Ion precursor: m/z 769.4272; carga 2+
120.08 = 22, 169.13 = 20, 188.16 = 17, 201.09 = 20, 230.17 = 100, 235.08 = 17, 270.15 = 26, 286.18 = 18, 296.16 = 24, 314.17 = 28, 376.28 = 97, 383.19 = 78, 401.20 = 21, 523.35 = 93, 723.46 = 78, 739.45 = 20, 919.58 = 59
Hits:
- (ac)-ASLSM(ox)APVSIFK(tmt) | very strong
Formula: C67[13C]4H117N14[15N]O20S | Calculated mass: 1536.8425 Da | Precursor mass error: -1.7 ppm | Cleavages seen: 7 of 11 | Protein match: T-complex protein 1 subunit beta (cct2, Q6PBW6) | Location: 2-13 | Taxon: Danio rerio | Observed mass: 1536.840 Da
Fragment annotation:
230.17,whole tag
376.28,y1
523.35,y2
383.19,b4-H2O
723.46,y4
919.58,y6
314.17,b3
296.16,b3-H2O
120.08,F immonium
401.20,b4
201.09,b2
286.18,a3
235.08,int(SM(ox))

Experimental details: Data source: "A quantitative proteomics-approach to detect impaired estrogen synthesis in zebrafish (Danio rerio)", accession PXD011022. Species: Danio rerio. Recorded for this sample: material: testis; time: 21 days exposure. Cleavage enzyme: trypsin. The peptides were measured on Q Exactive.